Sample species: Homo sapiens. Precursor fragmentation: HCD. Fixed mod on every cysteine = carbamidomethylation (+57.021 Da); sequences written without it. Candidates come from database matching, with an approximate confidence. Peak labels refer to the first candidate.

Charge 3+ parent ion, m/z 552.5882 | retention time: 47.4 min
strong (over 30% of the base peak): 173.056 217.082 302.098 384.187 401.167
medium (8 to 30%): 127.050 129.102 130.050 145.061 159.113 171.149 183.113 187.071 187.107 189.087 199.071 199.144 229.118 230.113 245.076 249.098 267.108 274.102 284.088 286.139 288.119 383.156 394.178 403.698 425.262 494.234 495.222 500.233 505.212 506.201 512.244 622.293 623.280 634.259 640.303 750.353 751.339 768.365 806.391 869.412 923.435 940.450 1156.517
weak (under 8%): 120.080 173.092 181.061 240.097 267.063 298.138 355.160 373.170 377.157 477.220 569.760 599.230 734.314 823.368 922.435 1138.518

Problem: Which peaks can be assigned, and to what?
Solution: y(3) (384.187) | y(4) (512.244) | y(5) (640.303) | y(6) (768.365) | y(7) (869.412) | y(8) (940.450) | y(10) (1156.517) | b(2) (173.056) | b(3) (302.098) | b(4) (401.167) | b(5) (500.233) | y(2)-H2O (229.118) | y(4)-H2O (494.234) | y(4)-NH3 (495.222) | y(5)-H2O (622.293) | y(5)-NH3 (623.280) | y(6)-H2O (750.353) | y(6)-NH3 (751.339) | y(8)-H2O (922.435) | y(8)-NH3 (923.435) | y(10)-H2O (1138.518) | y(10)-H2O++ (569.760) | b(3)-H2O (284.088) | b(4)-H2O (383.156) | a(2) (145.061) | a(3) (274.102) | a(4) (373.170) | int VS-CO (159.113) | int VV-CO (171.149) | int AT (173.092) | int GE (187.071) | int VS (187.107) | int SE-CO (189.087) | int SE-H2O (199.071) | int VV (199.144) | int SE (217.082) | int TQ (230.113) | int HE-H2O (249.098) | int HE (267.108) | int GEV (286.139) | int SEA (288.119)

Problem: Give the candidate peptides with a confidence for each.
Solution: DGEVVSEATQQQHEV [99%]

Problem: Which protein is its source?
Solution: Desmin (DES, P17661), residues 455 to 469.

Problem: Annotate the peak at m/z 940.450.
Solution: Peak m/z 940.450 -> y(8): the last 8 residues (ATQQQHEV), charge 1+.